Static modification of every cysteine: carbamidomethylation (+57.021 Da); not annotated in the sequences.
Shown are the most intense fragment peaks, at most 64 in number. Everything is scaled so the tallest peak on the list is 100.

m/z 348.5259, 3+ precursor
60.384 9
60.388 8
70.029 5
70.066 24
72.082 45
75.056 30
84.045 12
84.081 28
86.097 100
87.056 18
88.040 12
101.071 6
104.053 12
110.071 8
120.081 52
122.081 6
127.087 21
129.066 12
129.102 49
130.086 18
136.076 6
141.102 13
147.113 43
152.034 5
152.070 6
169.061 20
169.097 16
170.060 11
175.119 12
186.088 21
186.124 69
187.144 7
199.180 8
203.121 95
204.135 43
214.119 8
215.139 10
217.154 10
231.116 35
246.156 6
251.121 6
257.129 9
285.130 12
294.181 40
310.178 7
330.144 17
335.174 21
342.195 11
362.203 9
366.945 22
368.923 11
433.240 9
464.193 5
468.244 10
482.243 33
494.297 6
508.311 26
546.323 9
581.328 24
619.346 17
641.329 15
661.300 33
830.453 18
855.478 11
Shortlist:
1. NVFHIASQK [99%]
Formula: C47H74N14O13; Calculated mass: 1042.5560 Da; Precursor error: -0.1 ppm; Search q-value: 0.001; Observed mass: 1042.556 Da; Residues whose order the peaks leave open: N1-V2, S7-Q8
Annotation: immonium V = 72.082, immonium Q-NH3 = 84.045, immonium K-NH3 = 84.081, immonium L/I = 86.097, a1 = 87.056, immonium Q = 101.071, immonium H = 110.071, immonium F = 120.081, y1-H2O = 129.102, y1-NH3 = 130.086, y1 = 147.113, a2 = 186.124, b2 = 214.119, y6^2 = 342.195, y3 = 362.203, y4 = 433.240, y5 = 546.323, y7 = 830.453

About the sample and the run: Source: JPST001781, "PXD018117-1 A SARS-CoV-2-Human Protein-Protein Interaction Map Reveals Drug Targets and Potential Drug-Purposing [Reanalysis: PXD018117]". Protein cleavage by trypsin. Data acquired on Q Exactive Plus.